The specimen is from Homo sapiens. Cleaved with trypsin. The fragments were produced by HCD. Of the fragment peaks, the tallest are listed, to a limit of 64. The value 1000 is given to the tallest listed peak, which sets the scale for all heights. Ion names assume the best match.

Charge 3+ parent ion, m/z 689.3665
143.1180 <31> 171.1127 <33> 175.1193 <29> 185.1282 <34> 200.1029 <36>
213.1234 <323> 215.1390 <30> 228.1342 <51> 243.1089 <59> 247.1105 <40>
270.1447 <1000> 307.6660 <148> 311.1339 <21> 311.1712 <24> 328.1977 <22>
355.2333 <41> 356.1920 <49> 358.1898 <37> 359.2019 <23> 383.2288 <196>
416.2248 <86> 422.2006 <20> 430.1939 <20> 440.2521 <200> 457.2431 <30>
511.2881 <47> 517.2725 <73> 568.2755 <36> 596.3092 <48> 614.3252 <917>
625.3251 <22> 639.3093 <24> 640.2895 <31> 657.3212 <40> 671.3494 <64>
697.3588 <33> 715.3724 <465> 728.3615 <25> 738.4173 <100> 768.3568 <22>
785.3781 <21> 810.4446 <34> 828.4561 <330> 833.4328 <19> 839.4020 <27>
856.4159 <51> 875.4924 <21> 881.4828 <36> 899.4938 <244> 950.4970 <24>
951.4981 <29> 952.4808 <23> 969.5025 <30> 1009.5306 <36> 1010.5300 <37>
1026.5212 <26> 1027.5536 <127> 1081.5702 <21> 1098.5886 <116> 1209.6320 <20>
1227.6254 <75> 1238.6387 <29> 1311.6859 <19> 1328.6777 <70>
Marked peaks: 143.1180 (int. LG-CO), 171.1127 (int. LG), 175.1193 (y1), 185.1282 (a2), 200.1029 (y4-NH3²⁺), 213.1234 (b2), 215.1390 (int. LT), 228.1342 (int. NL), 243.1089 (int. GAN), 270.1447 (b3), 307.6660 (y6²⁺), 355.2333 (a4), 356.1920 (int. LGAN), 358.1898 (y7²⁺), 359.2019 (y3), 383.2288 (b4), 416.2248 (y4), 430.1939 (int. TEAQ), 440.2521 (b5), 511.2881 (b6), 517.2725 (y5), 596.3092 (y6-H2O), 614.3252 (y6), 625.3251 (b7), 697.3588 (y7-H2O), 715.3724 (y7), 738.4173 (b8), 810.4446 (y8-H2O), 828.4561 (y8), 833.4328 (y17-H2O²⁺), 881.4828 (y9-H2O), 899.4938 (y9), 950.4970 (b10-H2O), 1010.5300 (y10-NH3), 1027.5536 (y10), 1081.5702 (y11-NH3), 1098.5886 (y11), 1209.6320 (y12-H2O), 1227.6254 (y12), 1238.6387 (b13), 1328.6777 (y13)
Best match: (ac)-GLGLGANLTEAQALTPTGPSR (0.99)
Formula: C88H148N26O31; Error: -1.3 ppm; Protein's organism: Homo sapiens; Observed mass: 2065.078 Da; Order not shown by the fragments: G1-L2, P19-S20